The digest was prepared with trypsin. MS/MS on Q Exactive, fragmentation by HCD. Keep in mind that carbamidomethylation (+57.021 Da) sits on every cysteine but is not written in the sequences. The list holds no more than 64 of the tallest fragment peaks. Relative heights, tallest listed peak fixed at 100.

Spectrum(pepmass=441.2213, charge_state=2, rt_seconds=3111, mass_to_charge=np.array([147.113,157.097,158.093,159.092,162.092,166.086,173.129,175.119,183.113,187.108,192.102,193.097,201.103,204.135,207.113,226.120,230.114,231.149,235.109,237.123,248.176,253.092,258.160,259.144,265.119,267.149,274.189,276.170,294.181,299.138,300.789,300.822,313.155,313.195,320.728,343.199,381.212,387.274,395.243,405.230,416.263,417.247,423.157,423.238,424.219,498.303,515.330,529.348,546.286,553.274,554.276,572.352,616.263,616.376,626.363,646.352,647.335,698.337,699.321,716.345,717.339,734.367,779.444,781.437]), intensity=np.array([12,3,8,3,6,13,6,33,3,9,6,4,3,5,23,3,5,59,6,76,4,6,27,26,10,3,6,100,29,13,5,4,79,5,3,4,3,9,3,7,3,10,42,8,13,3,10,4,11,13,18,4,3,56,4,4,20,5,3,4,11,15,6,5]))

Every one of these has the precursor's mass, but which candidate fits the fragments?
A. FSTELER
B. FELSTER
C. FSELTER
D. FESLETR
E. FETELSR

Answer A: FSTELER.

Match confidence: 0.99
Assignments: y1 175.119 | y3 417.247 | y4 546.286 | y5 647.335 | y6 734.367 | b2 235.109 | y1-NH3 158.093 | y6-NH3 717.339 | a2 207.113